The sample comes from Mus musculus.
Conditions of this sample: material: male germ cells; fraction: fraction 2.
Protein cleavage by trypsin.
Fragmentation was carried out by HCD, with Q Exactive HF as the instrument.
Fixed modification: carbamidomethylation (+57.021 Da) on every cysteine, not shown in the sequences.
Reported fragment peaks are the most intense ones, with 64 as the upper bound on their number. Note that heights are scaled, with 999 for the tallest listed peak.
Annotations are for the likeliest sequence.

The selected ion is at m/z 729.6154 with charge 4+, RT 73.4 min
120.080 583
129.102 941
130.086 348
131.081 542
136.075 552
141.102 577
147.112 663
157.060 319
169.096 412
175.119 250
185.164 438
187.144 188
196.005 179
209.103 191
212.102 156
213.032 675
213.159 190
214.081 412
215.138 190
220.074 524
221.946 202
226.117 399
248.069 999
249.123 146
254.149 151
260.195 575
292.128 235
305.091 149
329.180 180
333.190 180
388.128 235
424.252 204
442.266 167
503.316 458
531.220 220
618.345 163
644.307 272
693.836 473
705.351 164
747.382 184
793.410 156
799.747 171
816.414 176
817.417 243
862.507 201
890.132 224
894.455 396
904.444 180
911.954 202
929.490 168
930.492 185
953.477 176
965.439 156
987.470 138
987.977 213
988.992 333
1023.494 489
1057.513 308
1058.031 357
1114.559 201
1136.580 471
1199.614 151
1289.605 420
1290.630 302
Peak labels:
147.112: y1 +K
260.195: y2 +L
503.316: y5 +GSV
618.345: y6 +D
747.382: y7 +E
894.455: y8 +F
1023.494: y9 +E
1136.580: y10 +L
953.477: y17^2
988.992: y18^2 +A
1057.513: y19^2 +H
705.351: y19^3
799.747: y22^3 +GLI
890.132: y25^3 +GTI
248.069: b2 +SC
305.091: b3 +G
129.102: y1-H2O
130.086: y1-NH3
215.138: y4-NH3^2
388.128: b4-H2O
220.074: a2
329.180: int(GTIG)
120.080: Imm-F
Leading candidate: SCGTIGLIHAVANNQDKLEFEDGSVLK (confidence 99%)
Mods: only the fixed ones | Elemental formula: C125H203N35O43S | Calculated monoisotopic mass: 2914.4495 Da | Precursor mass error: -5.8 ppm | Share of listed intensity explained: 44% | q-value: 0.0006 | Organism: Mus musculus | Precursor neutral mass: 2914.432 Da